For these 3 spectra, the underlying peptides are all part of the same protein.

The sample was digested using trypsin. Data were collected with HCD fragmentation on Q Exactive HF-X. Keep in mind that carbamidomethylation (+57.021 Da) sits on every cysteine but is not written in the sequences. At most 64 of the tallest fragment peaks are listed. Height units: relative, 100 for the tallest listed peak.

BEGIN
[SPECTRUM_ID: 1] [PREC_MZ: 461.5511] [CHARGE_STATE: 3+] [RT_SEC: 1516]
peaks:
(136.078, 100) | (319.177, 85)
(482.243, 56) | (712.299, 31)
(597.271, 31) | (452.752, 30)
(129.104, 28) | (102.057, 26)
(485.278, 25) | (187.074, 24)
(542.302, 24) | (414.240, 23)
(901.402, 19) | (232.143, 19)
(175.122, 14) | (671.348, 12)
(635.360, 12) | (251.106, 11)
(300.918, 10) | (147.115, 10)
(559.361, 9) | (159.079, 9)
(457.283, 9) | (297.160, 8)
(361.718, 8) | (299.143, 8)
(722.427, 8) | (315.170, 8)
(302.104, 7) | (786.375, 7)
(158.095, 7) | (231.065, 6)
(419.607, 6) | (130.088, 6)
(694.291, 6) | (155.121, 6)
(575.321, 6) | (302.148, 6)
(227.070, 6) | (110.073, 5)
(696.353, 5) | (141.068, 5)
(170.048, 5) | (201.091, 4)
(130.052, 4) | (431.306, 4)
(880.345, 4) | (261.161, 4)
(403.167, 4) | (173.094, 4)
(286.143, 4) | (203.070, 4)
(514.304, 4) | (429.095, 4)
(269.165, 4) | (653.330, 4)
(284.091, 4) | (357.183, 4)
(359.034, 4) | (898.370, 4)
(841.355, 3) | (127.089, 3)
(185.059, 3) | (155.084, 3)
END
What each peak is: 175.122: y1 +R | 232.143: y2 +G | 319.177: y3 +S | 482.243: y4 +Y | 597.271: y5 +D | 299.143: y5(2+) | 712.299: y6 +D | 898.370: y8 +GE | 315.170: b3 +KAD | 414.240: b4 +V | 485.278: b5 +A | 542.302: b6 +G | 671.348: b7 +E | 786.375: b8 +D | 901.402: b9 +D | 158.095: y1-NH3 | 302.148: y3-NH3 | 694.291: y6-H2O | 297.160: b3-H2O | 653.330: b7-H2O | 457.283: a5 | 514.304: a6 | 159.079: internal AD-CO | 187.074: internal AD | 203.070: internal DD-CO | 231.065: internal DD | 251.106: internal YS | 284.091: internal GED-H2O | 286.143: internal ADV | 302.104: internal GED | 357.183: internal ADVA | 102.057: Imm-E | 136.078: Imm-Y
Candidate: KADVAGEDDYSGR
Estimated probability: 0.99

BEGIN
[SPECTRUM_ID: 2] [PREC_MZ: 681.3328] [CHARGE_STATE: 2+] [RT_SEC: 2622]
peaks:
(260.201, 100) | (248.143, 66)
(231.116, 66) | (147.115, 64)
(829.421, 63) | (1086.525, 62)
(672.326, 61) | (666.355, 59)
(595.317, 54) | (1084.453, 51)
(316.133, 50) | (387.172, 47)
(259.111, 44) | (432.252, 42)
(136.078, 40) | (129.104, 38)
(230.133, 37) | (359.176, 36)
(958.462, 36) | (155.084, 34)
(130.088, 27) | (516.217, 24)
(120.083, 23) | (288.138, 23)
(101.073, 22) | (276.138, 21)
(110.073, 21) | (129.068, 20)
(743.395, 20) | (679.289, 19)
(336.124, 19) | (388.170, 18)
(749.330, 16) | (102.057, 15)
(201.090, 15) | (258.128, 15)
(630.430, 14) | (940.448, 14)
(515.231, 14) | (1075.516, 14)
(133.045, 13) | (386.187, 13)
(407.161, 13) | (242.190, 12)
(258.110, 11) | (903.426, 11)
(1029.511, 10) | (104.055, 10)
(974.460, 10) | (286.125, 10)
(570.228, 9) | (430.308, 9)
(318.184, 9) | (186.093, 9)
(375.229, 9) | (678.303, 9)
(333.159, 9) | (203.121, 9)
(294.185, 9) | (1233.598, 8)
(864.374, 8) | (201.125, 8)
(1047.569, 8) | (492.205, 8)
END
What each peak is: 147.115: y1 +K | 260.201: y2 +I | 375.229: y3 +D | 432.252: y4 +G | 595.317: y5 +Y | 666.355: y6 +A | 829.421: y7 +Y | 958.462: y8 +E | 1029.511: y9 +A | 1086.525: y10 +G | 1233.598: y11 +F | 276.138: b2 +QF | 333.159: b3 +G | 129.104: y1-H2O | 130.088: y1-NH3 | 242.190: y2-H2O | 940.448: y8-H2O | 258.128: b2-H2O | 259.111: b2-NH3 | 316.133: b3-NH3 | 386.187: b4-H2O | 387.172: b4-NH3 | 515.231: b5-H2O | 516.217: b5-NH3 | 678.303: b6-H2O | 749.330: b7-H2O | 1084.453: b10-H2O | 101.073: a1 | 248.143: a2 | 672.326: precursor-H2O(2+) | 129.068: internal GA | 201.090: internal AE | 258.110: internal GAE | 336.124: internal YGD | 407.161: internal AYGD | 102.057: Imm-E | 120.083: Imm-F | 136.078: Imm-Y
Candidate: QFGAEYAYGDIK
Estimated probability: 0.99

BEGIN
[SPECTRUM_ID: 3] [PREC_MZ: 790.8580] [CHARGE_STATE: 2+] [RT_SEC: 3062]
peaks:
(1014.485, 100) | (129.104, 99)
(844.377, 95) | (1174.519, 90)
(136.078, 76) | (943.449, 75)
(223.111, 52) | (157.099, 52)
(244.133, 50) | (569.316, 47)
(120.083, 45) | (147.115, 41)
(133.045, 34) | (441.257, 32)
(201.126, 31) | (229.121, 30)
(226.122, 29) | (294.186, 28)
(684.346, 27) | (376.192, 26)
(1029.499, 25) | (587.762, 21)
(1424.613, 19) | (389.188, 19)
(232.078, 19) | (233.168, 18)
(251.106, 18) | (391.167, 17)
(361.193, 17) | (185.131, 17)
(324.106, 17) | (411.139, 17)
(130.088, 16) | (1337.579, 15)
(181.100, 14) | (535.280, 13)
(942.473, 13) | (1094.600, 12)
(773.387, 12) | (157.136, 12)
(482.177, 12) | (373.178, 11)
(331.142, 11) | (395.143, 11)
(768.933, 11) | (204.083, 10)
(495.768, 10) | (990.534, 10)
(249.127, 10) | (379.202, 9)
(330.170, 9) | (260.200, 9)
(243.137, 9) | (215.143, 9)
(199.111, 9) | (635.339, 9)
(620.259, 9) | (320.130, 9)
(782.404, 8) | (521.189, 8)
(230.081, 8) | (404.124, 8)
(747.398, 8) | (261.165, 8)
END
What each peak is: 147.115: y1 +K | 294.186: y2 +F | 441.257: y3 +F | 569.316: y5 +GA | 684.346: y6 +D | 844.377: y7 +C | 943.449: y8 +V | 1014.485: y9 +A | 1174.519: y10 +C | 587.762: y10(2+) | 1337.579: y11 +Y | 1424.613: y12 +S | 157.099: b2 +GV | 244.133: b3 +S | 130.088: y1-NH3 | 226.122: b3-H2O | 389.188: b4-H2O | 620.259: b6-H2O | 129.104: a2 | 204.083: internal CA-CO | 223.111: internal SY-CO | 232.078: internal CA | 251.106: internal SY | 324.106: internal YC | 391.167: internal DGAF | 395.143: internal YCA | 411.139: internal SYC | 482.177: internal SYCA | 120.083: Imm-F | 133.045: Imm-C(cam) | 136.078: Imm-Y
Candidate: GVSYCAVCDGAFFK
Estimated probability: 0.99

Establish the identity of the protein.
Thioredoxin reductase (trxB, A0A1D2LGG2, Brochothrix thermosphacta).

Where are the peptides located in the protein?
QFGAEYAYGDIK (75-86), KADVAGEDDYSGR (119-131), GVSYCAVCDGAFFK (132-145).

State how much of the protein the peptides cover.
covered=39; length=319 residues; coverage=12%